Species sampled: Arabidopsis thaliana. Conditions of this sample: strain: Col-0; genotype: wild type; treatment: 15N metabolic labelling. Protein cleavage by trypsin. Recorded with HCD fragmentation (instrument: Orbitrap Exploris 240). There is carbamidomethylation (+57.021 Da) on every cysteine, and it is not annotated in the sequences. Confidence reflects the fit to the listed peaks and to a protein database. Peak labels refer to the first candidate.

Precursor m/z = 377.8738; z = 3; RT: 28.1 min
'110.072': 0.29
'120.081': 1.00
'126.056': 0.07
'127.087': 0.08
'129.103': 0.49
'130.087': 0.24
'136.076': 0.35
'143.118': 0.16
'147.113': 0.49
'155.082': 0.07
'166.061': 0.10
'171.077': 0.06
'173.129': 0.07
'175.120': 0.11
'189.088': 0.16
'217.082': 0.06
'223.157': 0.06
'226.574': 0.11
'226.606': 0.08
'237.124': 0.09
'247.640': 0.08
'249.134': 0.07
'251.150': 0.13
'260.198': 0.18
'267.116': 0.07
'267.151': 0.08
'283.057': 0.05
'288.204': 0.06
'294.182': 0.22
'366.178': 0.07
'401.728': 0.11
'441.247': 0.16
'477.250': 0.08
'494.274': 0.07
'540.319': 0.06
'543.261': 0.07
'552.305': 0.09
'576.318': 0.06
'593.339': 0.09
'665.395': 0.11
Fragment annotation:
147.11  y1
260.20  y2
552.31  y4
665.40  y5
401.73  y6++
217.08  b2
129.10  y1-H2O
130.09  y1-NH3
189.09  a2
543.26  internal HIYE
110.07  imm. H
136.08  imm. Y
Peptide: SEIHIYELK (confidence 99%)
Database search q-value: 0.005 | Observed mass: 1130.600 Da | Residues whose order the peaks leave open: S1-E2, Y6-E7